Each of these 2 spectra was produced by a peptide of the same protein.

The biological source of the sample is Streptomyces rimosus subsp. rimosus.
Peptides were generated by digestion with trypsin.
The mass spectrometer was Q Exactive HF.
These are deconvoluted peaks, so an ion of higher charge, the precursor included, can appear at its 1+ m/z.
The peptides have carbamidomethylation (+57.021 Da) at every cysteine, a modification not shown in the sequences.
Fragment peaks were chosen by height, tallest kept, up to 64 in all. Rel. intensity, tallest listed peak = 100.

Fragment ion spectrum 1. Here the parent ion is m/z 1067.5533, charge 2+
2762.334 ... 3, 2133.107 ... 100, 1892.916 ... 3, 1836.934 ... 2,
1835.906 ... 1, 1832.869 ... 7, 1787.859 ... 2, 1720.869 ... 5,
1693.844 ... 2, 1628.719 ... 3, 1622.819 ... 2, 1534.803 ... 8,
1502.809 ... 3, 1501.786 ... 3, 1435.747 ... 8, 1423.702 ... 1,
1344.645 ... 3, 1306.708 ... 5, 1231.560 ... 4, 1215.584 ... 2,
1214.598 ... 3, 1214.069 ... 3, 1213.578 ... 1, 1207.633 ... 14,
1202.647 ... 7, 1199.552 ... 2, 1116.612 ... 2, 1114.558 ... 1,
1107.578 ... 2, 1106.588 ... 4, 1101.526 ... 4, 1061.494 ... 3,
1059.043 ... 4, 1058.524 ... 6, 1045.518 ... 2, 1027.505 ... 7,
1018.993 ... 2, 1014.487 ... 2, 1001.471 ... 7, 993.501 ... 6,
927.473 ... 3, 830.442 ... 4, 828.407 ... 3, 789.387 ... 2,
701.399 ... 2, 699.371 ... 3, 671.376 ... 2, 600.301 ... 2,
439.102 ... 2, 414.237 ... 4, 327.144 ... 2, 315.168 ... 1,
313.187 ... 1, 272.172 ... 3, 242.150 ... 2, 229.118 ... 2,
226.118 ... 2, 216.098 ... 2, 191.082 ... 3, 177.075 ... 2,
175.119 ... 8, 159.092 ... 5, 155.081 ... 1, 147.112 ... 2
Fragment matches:
  175.119 y1
  414.237 b4
  600.301 b6
  671.376 a7
  699.371 b7
  701.399 y6
  828.407 b8
  830.442 y7
  927.473 b9
  993.501 y8
  1059.043 prec-NH3^2
  1106.588 y9
  1207.633 y10
  1306.708 y11
  1435.747 y12
  1534.803 y13
  1720.869 y15
  1835.906 y16
  1892.916 y17
Call: KLGDGEVEVTLYEEQAVVR
Conf.: very strong

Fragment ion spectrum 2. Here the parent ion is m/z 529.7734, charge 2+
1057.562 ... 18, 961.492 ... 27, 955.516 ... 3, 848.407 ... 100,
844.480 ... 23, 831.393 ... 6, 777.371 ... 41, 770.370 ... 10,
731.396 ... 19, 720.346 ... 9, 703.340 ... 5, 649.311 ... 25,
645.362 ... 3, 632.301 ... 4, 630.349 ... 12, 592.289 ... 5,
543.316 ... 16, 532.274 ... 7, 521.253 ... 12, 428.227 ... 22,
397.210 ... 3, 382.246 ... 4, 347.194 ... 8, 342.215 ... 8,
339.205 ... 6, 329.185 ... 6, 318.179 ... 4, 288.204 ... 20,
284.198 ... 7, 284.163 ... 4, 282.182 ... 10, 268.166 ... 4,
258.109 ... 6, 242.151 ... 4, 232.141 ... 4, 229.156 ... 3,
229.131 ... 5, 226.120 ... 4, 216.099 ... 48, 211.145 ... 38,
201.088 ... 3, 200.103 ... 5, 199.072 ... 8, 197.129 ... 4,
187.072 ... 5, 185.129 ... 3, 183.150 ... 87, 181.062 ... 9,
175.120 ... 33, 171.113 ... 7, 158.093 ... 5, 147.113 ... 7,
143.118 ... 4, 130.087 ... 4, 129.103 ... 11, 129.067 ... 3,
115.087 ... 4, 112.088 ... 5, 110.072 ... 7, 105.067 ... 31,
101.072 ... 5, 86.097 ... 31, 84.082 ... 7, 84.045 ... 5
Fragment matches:
  86.097 imm. L/I
  101.072 AG-CO internal
  112.088 imm. R-NH3
  129.067 AG internal
  158.093 y1-NH3
  175.120 y1
  183.150 a2
  185.129 LA internal
  200.103 AGA internal
  211.145 b2
  242.151 LAG internal
  282.182 b3
  339.205 b4
  521.253 y5
  592.289 y6
  649.311 y7
  720.346 y8
  777.371 y9
  848.407 y10
  961.492 y11
Call: PLAGAGAGAMSR
Conf.: very strong

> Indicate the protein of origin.
PRC-barrel domain protein (SRIMR7_11620, A0ABY3YY85).

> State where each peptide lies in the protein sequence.
PLAGAGAGAMSR (152-163), KLGDGEVEVTLYEEQAVVR (240-258).

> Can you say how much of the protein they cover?
They cover 10% of the protein, 31 of its 321 residues.